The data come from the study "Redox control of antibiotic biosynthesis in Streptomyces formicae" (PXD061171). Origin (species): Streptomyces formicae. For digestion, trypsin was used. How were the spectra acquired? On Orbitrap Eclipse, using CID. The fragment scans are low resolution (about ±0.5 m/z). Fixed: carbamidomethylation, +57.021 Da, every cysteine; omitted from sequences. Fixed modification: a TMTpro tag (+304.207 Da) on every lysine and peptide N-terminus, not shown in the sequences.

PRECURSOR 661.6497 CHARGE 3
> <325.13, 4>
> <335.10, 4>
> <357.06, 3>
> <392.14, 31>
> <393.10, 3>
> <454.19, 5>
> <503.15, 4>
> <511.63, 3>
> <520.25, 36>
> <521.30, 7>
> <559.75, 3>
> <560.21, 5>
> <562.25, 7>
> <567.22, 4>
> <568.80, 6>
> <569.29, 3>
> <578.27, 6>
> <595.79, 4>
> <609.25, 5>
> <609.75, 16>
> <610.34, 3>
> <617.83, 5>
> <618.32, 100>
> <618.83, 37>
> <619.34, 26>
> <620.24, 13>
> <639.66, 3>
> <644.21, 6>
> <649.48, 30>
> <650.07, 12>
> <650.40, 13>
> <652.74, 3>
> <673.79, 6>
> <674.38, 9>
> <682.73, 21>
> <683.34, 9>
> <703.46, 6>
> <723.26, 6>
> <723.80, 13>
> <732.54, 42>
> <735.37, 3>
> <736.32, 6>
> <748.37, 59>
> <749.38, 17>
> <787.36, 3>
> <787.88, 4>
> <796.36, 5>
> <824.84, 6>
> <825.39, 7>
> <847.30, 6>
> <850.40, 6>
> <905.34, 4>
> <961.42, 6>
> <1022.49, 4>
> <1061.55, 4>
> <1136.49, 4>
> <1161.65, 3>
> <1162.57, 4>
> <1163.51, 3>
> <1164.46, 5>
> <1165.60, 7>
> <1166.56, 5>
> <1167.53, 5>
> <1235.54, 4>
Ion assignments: y2 (335.10) | y3 (392.14) | y4 (520.25) | y6 (748.37) | y7 (847.30) | y8 (961.42) | y13++ (703.46) | b2 (578.27) | b3 (649.48) | b4 (736.32) | b5 (850.40) | b7 (1022.49) | b8 (1136.49) | b8++ (568.80) | b9 (1235.54) | b9++ (618.32) | b10++ (682.73) | b11++ (732.54) | b9-H2O++ or b9-NH3++ (609.75) | b11-H2O++ or b11-NH3++ (723.80) | y3 iso1 (393.10) | y4 iso1 (521.30) | y6 iso1 (749.38)
Likeliest peptide: CLASNGDNVEVQGCR (confidence 99%)
Modifications: only the fixed ones | Elemental formula: C72[13C]7H132N24[15N]2O29S2 | Calculated monoisotopic mass: 1981.9270 Da | Error: +0.1 ppm | Intensity explained: 62% | Protein: Ricin B lectin domain-containing protein (KY5_6830, A0A291QJV3) | Location: 45-59 | Organism: Streptomyces formicae | Residues the ladder does not order: C1-L2, G6-D7, C14-R15